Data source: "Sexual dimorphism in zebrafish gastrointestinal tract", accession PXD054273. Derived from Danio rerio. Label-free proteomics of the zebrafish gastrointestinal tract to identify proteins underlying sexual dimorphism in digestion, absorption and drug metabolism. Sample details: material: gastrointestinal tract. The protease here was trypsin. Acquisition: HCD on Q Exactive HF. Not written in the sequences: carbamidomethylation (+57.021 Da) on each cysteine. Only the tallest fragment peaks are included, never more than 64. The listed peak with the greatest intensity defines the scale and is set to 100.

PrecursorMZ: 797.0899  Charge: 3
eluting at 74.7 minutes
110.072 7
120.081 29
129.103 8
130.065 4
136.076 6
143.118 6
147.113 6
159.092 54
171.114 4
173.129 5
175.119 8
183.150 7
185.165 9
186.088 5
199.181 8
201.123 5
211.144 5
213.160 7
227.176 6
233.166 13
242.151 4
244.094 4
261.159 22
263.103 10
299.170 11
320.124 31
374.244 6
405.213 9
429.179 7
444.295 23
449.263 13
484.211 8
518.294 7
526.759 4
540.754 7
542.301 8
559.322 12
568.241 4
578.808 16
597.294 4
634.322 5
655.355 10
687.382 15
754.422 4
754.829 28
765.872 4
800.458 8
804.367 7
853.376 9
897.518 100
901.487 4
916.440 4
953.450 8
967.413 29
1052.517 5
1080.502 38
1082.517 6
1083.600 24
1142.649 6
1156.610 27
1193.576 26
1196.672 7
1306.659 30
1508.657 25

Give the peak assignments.
y1: 175.119
y4: 444.295
y5: 559.322
y6: 687.382
y7: 800.458
y8: 897.518
y8++: 449.263
y9: 1083.600
y9++: 542.301
y10: 1196.672
b5: 568.241
b8: 853.376
b9: 967.413
b9++: 484.211
b10: 1080.502
b10++: 540.754
b11: 1193.576
b11++: 597.294
b12: 1306.659
SL-CO internal: 173.129
PL-CO internal: 183.150
VL-CO internal: 185.165
IL-CO internal: 199.181
SL internal: 201.123
PL internal: 211.144
VL internal: 213.160
IL internal: 227.176
LQ internal: 242.151
QN[Deamidated] internal: 244.094
imm H: 110.072
imm W: 159.092

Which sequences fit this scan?
DDSLHGDINILLWPLQN[Deamidated]GVLR [near certain, 99%]

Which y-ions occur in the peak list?
y1, y4, y5, y6, y7, y8, y9 and y10.

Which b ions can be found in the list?
b5, b8, b9, b10, b11 and b12.

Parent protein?
NAD(P)H dehydrogenase [quinone] 1 (nqo1, A0A2R8PW65), residues 172 to 192.

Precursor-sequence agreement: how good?
Theoretical m/z = 797.0885, thus error = +1.7 ppm.